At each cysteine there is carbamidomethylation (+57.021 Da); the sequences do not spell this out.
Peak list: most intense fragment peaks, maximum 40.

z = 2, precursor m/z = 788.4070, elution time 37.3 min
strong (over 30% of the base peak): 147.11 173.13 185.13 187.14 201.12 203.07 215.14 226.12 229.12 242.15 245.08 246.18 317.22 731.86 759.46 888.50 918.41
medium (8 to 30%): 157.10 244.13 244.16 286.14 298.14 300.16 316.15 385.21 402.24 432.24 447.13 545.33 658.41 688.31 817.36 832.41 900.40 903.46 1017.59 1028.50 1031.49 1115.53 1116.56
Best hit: ISDEDKETILDAVK
ID confidence: 99%
Modifications: none
Formula: C67H114N16O27
Precursor error: -2.8 ppm
Cleavages seen: 11 of 13
Protein: Endoplasmic reticulum chaperone BiP (MMYC01_200047, A0A150ASS0)
Position in protein: 595-608
Taxon: Madurella mycetomatis
Precursor neutral mass: 1574.799 Da
Residues the ladder does not order: E4-K6
Ion assignments:
y_1+ 147.11
y_2+ 246.18
y_3+ 317.22
y_4+ 432.24
y_5+ 545.33
y_6+ 658.41
y_7+ 759.46
y_8+ 888.50
y_13++ 731.86
b_2+ 201.12
b_3+ 316.15
b_6+ 688.31
b_7+ 817.36
b_8+ 918.41
b_9+ 1031.49
b_3-H2O+ 298.14
b_8-H2O+ 900.40
a_2+ 173.13
internal-TI-CO 187.14
internal-SD 203.07
internal-TI 215.14
internal-LD 229.12
internal-DK 244.13
internal-DE 245.08
internal-DAV 286.14
internal-LDA 300.16
internal-SDED 447.13

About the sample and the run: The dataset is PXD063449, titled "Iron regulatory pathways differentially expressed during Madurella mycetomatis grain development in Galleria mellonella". Source organism: Madurella mycetomatis. Madurella mycetomatis grain formation was studied in a Galleria mellonella larval infection model by transcriptomics. Recorded for this sample: strain: MM55; material: mycelia; treatment: iron limitation; time: 7 days; medium: iron-deplete yeast nitrogen base with glucose and glutamine, pH 6.5; extract: SDS lysate, FASP tryptic digest. Peptides were generated by digestion with trypsin. The peptide ions were fragmented by HCD; the mass spectrometer was Q Exactive.